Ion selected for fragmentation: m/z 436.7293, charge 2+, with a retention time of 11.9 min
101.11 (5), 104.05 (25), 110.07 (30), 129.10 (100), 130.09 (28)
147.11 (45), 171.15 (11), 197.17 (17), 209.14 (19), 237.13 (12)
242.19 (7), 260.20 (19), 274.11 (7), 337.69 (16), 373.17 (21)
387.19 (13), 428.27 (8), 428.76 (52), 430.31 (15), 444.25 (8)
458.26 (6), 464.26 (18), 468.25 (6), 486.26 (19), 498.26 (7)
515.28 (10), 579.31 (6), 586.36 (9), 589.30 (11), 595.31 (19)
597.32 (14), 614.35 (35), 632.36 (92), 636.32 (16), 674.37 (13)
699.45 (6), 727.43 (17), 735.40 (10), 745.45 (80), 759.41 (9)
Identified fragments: 129.10 (y1-H2O), 147.11 (y1), 110.07 (imm(H)), 130.09 (y1-NH3), 104.05 (imm(M)), 209.14 (a2), 595.31 (b5), 464.26 (b4), 636.32 (y5), 237.13 (b2), 735.40 (y6), 101.11 (imm(K))
Likeliest peptide: HVINMMK
Confidence: 0.99
Could also be: none
PTMs: none; Formula: C37H65N11O9S2; Precursor error: +3.7 ppm; Bonds covered: 5 of 6; Order not shown by the fragments: I3-N4
Probable co-eluting peptide: KLSDAVIK, charge 2, m/z 437.28; its peaks: 260.20 (y2), 430.31 (y4), 444.25 (b4), 515.28 (b5), 614.35 (b6), 632.36 (y6), 727.43 (b7), 745.45 (y7)

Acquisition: The study covers Nitratidesulfovibrio vulgaris str. Hildenborough and Methanococcus maripaludis S2. The peptides result from digestion with trypsin. These are HCD spectra acquired on Orbitrap Exploris 480.